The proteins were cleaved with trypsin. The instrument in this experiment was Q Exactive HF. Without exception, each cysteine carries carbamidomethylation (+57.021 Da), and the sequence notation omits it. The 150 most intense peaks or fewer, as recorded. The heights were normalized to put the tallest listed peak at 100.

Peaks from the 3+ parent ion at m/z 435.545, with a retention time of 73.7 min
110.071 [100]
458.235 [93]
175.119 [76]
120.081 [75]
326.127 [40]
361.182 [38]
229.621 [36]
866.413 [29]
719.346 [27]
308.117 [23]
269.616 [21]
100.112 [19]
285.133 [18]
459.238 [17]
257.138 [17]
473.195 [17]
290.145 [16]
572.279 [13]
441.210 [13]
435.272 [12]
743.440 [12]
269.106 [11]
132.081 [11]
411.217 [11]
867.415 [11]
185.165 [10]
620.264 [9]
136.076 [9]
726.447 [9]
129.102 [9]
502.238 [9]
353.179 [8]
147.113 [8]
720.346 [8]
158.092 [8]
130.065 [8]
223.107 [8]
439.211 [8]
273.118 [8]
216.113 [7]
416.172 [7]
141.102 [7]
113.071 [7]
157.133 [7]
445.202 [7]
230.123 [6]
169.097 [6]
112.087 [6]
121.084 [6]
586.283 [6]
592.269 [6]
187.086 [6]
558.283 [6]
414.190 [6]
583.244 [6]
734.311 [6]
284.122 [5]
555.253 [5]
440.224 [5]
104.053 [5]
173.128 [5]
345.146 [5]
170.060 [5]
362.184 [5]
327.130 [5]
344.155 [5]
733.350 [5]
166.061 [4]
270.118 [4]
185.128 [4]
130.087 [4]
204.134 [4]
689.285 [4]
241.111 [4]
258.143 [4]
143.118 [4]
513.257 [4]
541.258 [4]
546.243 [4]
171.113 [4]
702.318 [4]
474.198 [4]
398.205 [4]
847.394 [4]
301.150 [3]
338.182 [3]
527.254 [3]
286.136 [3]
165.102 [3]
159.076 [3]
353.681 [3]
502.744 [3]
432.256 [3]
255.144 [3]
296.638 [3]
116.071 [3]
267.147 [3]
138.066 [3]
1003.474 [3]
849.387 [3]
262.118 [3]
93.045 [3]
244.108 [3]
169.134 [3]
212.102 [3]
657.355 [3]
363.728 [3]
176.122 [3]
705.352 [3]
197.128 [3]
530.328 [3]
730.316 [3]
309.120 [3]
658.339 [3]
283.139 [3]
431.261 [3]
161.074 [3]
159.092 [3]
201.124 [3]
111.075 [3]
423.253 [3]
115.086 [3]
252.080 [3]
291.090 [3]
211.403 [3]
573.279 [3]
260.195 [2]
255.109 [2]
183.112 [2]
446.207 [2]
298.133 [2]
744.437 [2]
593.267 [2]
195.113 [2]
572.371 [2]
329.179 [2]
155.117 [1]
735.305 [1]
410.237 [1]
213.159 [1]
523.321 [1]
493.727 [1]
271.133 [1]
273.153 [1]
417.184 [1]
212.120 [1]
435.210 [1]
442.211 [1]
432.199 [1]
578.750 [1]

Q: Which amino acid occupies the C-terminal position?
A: Arginine [R].

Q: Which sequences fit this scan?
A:
1. IGMHFFNPADR - 99%

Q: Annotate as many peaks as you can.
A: Imm-H (110.071); y4 (458.235); y1 (175.119); Imm-F (120.081); GMH internal (326.127); y3 (361.182); y4 2+ (229.621); y7 (866.413); y6 (719.346); HF internal (285.133); y4 13C (459.238); HF-CO internal (257.138); GMHF internal (473.195); y2 (290.145); y5 (572.279); y4-NH3 (441.210); MH internal (269.106); a4 (411.217); y7 13C (867.415); y8 2+ (502.238); y6 13C (720.346); y1-NH3 (158.092); b4 (439.211); y2-NH3 (273.118); MHF internal (416.172); PA-CO internal (141.102); y4 2+ 13C (230.123); PA internal (169.097); Imm-R-NH3 (112.087); Imm-F 13C (121.084); b5 (586.283); a5 (558.283); PAD internal (284.122); y5-NH3 (555.253); y4-H2O (440.224); Imm-M (104.053); y3 13C (362.184); GMH internal 13C (327.130); y3-NH3 (344.155); b6 (733.350); MH-CO internal (241.111); HF-CO internal 13C (258.143); a2 (143.118); HFFN internal (546.243); b2 (171.113); y6-NH3 (702.318); GMHF internal 13C (474.198); b7 (847.394); HF internal 13C (286.136); y8 2+ 13C (502.744); y8 (1003.474); y7-NH3 (849.387); FN internal (262.118); NP internal (212.102); y1 13C (176.122); a6 (705.352); NPA internal (283.139); Imm-H 13C (111.075); y5 13C (573.279); y8-NH3 2+ (493.727); y4-NH3 13C (442.211); HFF internal (432.199)

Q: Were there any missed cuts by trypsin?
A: The peptide contains none.

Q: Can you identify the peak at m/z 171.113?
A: The ion at m/z 171.113 is b2, corresponding to the first 2 residues (IG), charge 1+.

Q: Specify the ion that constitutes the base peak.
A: m/z 110.071 is due to Imm-H, that is, the immonium ion of histidine.

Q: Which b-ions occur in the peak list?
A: b2, b4, b5, b6 and b7.